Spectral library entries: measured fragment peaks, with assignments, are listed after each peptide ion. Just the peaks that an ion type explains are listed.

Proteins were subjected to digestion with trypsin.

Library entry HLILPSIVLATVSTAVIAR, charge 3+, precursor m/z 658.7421
-----
175.119 : 0.072 y1
364.235 : 0.117 b3
437.281 : 0.396 b8++
458.310 : 0.200 y4
477.318 : 0.174 b4
529.346 : 0.193 y5
661.410 : 0.155 b6
717.425 : 1.000 y7
774.489 : 0.486 b7
816.493 : 0.399 y8
873.558 : 0.508 b8
917.551 : 0.616 y9
988.582 : 0.194 y10
-----
Estimated confidence: firm

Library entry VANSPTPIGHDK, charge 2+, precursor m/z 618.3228
-----
86.097 : 0.085 imm. L/I
87.055 : 0.256 imm. N
129.102 : 0.085 y1-H2O
130.086 : 0.037 y1-NH3
143.118 : 0.474 a2
147.113 : 0.115 y1
171.113 : 0.700 b2
174.087 : 0.197 int NS-CO
184.072 : 0.028 int NS-H2O
185.092 : 0.019 int SP
186.087 : 0.127 int AN
195.088 : 0.025 int GH
199.108 : 0.122 int PT
202.082 : 0.291 int NS
253.092 : 0.025 int HD
255.109 : 0.032 int ANS-H2O
262.140 : 0.157 y2
268.128 : 0.019 b3-NH3
268.165 : 0.015 int PIG
273.119 : 0.125 int ANS
285.155 : 0.274 b3
333.682 : 0.027 y6++
344.191 : 0.088 a4
354.177 : 0.084 b4-H2O
372.188 : 0.238 b4
375.696 : 0.017 y7-NH3++
382.172 : 0.021 y3-NH3
384.207 : 0.026 y7++
399.200 : 0.080 y3
405.223 : 0.021 int PIGH
432.733 : 0.213 y8++
456.220 : 0.290 y4
467.243 : 0.083 y9-H2O++
476.249 : 0.101 y9++
520.252 : 0.109 int PIGHD
524.262 : 0.105 y10-H2O++
533.271 : 0.067 y10++
552.277 : 0.020 b6-H2O
553.261 : 0.020 b6-NH3
560.278 : 0.084 y11-NH3++
568.790 : 0.073 y11++
569.293 : 0.085 y11++ isotope
603.322 : 0.033 int PTPIGH
609.312 : 0.050 prec-H2O++
609.814 : 0.060 prec-NH3++
648.347 : 0.069 y6-H2O
666.357 : 0.945 y6
749.392 : 0.028 y7-H2O
767.405 : 0.169 y7
846.445 : 0.119 y8-H2O
864.458 : 1.000 y8
933.480 : 0.025 y9-H2O
951.490 : 0.305 y9
1047.520 : 0.024 y10-H2O
1048.505 : 0.097 y10-NH3
1065.529 : 0.228 y10
1136.558 : 0.060 y11
-----
Estimated confidence: firm

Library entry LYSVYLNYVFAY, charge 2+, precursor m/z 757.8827
-----
120.081 : 1.000 imm. F
136.076 : 0.977 imm. Y
182.081 : 0.584 y1
191.118 : 0.251 int FA-CO
219.113 : 0.179 int FA
219.148 : 0.071 int VF-CO
228.134 : 0.041 int LN
235.144 : 0.038 int VY-CO
247.144 : 0.072 int VF
249.160 : 0.276 a2
250.118 : 0.020 int NY-CO
253.119 : 0.312 y2
263.140 : 0.023 int VY
277.155 : 0.187 b2
278.113 : 0.077 int NY
332.162 : 0.093 int YSV-H2O
346.177 : 0.179 b3-H2O
350.171 : 0.022 int YSV
364.188 : 0.063 b3
377.182 : 0.098 int NYV
391.197 : 0.131 int YLN
400.182 : 0.039 y3
445.242 : 0.159 b4-H2O
463.259 : 0.033 b4
554.260 : 0.038 int YLNY
608.305 : 0.031 b5-H2O
626.323 : 0.028 b5
835.443 : 0.031 b7-H2O
836.422 : 0.037 b7-NH3
853.436 : 0.073 b7
999.499 : 0.023 b8-NH3
-----
Estimated confidence: firm